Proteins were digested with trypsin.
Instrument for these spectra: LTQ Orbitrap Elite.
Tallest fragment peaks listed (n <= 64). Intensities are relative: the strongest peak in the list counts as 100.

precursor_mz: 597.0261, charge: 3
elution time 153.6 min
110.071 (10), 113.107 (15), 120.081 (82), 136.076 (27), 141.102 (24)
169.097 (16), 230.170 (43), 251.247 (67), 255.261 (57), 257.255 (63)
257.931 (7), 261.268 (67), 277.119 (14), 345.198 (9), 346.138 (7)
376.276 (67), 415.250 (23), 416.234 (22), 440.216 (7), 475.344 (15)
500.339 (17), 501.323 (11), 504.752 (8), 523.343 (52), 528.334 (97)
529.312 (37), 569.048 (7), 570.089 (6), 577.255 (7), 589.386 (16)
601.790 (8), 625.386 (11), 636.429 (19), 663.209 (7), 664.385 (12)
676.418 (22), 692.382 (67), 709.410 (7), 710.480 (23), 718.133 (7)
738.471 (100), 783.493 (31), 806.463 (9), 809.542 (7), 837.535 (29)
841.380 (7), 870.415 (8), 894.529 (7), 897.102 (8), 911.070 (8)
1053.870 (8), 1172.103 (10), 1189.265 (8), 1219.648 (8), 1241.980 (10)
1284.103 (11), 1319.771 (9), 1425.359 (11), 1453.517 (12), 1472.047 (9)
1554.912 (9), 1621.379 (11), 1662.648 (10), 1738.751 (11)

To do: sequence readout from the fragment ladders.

The neutral mass calculated from the precursor m/z 597.0261 and charge 3+ is 1788.056 Da.

y ladder as read from the C-terminus, with water plus a proton (19.018) as the base:
y1 376.276: +357.258 = K(+229.16)
y2 475.344: +99.068 = V
y3 589.386: +114.042 = N
y4 676.418: +87.032 = S
The last y ion falls 1112.65 short of MH+, which corresponds to residues left unassigned

The b ladder begins at 1.007 (a proton) and is read from the N-terminus:
b2 415.250: +414.243 = a gap consistent with A + N, or G + Q, after taking off the terminal +229.16
b3 528.334: +113.084 = L/I
b4 625.386: +97.052 = P
b5 738.471: +113.085 = L/I
b6 837.535: +99.064 = V

From b 837.535, y 676.418 and the neutral mass: 276.12 = a gap consistent with E + F

So far the sequence reads {414.243}LPLV{276.12}SNVK(+229.16), with masses in place of the unread parts. Mass does not tell L from I, so L stands for either.

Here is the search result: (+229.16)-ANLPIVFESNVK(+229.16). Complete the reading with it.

- (+229.16)-AN: calculated 414.243, observed 414.243
- FE: calculated 276.111, observed 276.12
The whole peptide comes to 1788.055 Da, against 1788.056 measured.

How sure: near certain, 99%
Marked peaks: b5 (738.471) | b3 (528.334) | imm. F (120.081) | y1 (376.276) | tag ion (230.170) | b6 (837.535) | b2 (415.250) | a5 (710.480) | y4 (676.418) | a3 (500.339) | y3 (589.386) | y2 (475.344) | b4 (625.386) | a6 (809.542)